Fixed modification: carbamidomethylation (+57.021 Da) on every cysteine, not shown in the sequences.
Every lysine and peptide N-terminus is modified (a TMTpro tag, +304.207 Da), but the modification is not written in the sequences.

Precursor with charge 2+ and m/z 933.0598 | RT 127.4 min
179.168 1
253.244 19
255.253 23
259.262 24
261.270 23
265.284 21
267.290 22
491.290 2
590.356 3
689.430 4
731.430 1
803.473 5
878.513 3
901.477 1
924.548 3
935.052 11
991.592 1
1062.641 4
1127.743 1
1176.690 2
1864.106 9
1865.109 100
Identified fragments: [(1062.641, "y8"), (1176.690, "y9 +N"), (491.290, "b1 +W"), (590.356, "b2 +V"), (689.430, "b3 +V"), (803.473, "b4 +N"), (924.548, "parent-NH3^2+"), (1865.109, "parent")]
Candidate: WVVNPSGGLISK, 0.90
Modifications: only the fixed ones
Calculated monoisotopic mass: 1864.1068 Da
Precursor error: -0.9 ppm
Intensity explained: 43%
Bond coverage: 4 of 11
Source protein: Sterol carrier protein 2 (Scp2, G3GW11)
Position in protein: 342-353
Organism: Cricetulus griseus
Measured neutral mass: 1864.105 Da
Order not shown by the fragments: P5-K12

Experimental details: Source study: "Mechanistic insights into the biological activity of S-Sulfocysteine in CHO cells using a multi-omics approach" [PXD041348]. The sample analysed here came from Cricetulus griseus. Digestion was done with trypsin. Recorded on timsTOF Pro.